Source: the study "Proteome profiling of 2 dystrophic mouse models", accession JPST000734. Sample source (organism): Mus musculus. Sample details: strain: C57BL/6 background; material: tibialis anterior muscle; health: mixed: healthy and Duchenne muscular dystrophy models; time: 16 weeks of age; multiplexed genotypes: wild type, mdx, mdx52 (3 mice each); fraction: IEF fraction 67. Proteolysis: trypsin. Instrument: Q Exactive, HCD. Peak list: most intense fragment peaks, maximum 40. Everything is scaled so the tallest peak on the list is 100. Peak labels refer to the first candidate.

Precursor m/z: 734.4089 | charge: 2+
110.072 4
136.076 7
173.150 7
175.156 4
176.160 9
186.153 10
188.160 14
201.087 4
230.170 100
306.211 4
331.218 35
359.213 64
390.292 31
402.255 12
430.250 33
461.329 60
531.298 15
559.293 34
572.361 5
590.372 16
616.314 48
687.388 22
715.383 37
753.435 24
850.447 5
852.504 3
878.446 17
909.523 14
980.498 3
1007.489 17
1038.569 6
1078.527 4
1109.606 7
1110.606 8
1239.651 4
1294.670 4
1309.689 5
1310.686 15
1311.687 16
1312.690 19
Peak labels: none
Top candidate: unidentified
Measured neutral mass: 1466.803 Da